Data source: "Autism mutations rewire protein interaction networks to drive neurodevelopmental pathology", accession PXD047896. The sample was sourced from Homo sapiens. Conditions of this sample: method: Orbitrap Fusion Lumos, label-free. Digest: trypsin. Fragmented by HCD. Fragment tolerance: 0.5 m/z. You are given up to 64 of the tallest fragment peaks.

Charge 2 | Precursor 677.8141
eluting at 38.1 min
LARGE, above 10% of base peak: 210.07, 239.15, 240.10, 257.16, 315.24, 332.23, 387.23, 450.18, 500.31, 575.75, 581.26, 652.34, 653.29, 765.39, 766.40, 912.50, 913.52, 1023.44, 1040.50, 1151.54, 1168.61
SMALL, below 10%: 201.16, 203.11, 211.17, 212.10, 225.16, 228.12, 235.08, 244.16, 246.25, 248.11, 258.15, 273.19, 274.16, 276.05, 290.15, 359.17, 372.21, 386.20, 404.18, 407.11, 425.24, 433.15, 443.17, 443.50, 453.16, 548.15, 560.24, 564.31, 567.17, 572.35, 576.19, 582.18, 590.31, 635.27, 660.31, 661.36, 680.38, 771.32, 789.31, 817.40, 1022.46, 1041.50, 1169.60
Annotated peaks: 273.19 (y2-NH3) | 290.15 (y2) | 315.24 (b3) | 425.24 (b4-H2O) | 433.15 (y3-NH3) | 443.17 (b4) | 450.18 (y3) | 564.31 (y4-NH3) | 572.35 (b5-H2O) | 581.26 (y4) | 582.18 (y4 isotope) | 590.31 (b5) | 635.27 (y5-NH3) | 652.34 (y5) | 653.29 (y5 isotope) | 765.39 (y6) | 766.40 (y6 isotope) | 912.50 (y7) | 913.52 (y7 isotope) | 1022.46 (y8-H2O) | 1023.44 (y8-NH3) | 1040.50 (y8) | 1041.50 (y8 isotope) | 1151.54 (y9-NH3) | 1168.61 (y9) | 1169.60 (y9 isotope)
Candidate peptides:
1. SVQQFLAMC(cam)DR - 99%
Modified residues: carbamidomethylation on C9; Mass error: -2.4 ppm; Matched intensity: 64%; Order not shown by the fragments: S1-V2, D10-R11